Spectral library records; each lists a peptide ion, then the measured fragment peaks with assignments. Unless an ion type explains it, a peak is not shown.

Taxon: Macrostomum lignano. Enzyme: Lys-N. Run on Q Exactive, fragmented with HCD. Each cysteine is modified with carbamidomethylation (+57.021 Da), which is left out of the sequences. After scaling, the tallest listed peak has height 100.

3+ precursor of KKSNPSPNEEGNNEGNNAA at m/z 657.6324
102.056 24 imm(E)
129.103 100 b2++
157.098 11 PS-CO internal
158.093 9 NA-CO internal
161.093 30 y2
167.082 13 PS-H2O internal
172.072 13 GN internal
185.092 11 PS internal
186.088 12 NA internal
202.083 8 SN internal
212.103 32 NP internal
216.099 7 NE-CO internal
229.093 12 NN internal
244.093 14 NE internal
257.197 8 b2
286.114 14 GNN internal
312.678 9 b6-H2O++
313.170 16 b6-NH3++
321.682 14 b6++
341.146 14 PNE internal
344.229 10 b3
357.152 11 GNNA internal
415.159 10 EGNN internal
427.231 8 b8++
458.272 15 b4
470.188 8 PNEE internal
491.751 20 b9++
547.760 8 b10-NH3++
556.273 20 b10++
625.334 7 b6-NH3
641.806 22 b12++
642.359 43 b6
690.315 9 b13-NH3++
698.827 30 b13++
754.837 14 b14-NH3++
763.347 23 b14++
783.353 8 b15-NH3++
791.859 22 b15++
839.873 7 b16-H2O++
840.370 26 b16-NH3++
848.880 40 b16++
853.457 10 b8
897.393 27 b17-NH3++
905.899 42 b17++
982.498 10 b9
Conf.: very strong

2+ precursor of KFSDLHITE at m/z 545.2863
101.108 6 a1
102.056 22 imm(E)
110.072 100 imm(H)
120.081 60 imm(F)
130.050 15 y1-H2O
148.061 28 y1
231.098 11 y2-H2O
249.109 50 y2
276.171 6 b2
356.177 13 b6-NH3++
364.235 8 LHI internal
364.690 41 b6++
453.210 23 SDLH internal
478.230 7 b4
499.253 8 y4
574.287 6 b5-NH3
591.314 21 b5
700.377 7 a6
728.374 33 b6
814.399 7 y7
841.459 7 b7
961.460 6 y8
Conf.: very strong

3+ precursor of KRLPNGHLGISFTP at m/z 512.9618
110.072 21 imm(H)
116.071 100 y1
120.081 42 imm(F)
199.108 3 y2-H2O
217.119 8 y2
336.156 11 SFT internal
402.236 12 b7++
458.778 11 b8++
478.281 4 b9-H2O++
478.778 4 b9-NH3++
487.289 20 b9++
543.831 11 b10++
578.342 19 b11-H2O++
587.347 11 b11++
651.876 5 b12-H2O++
660.881 5 b12++
702.400 3 b13-H2O++
803.467 4 b7
Conf.: very strong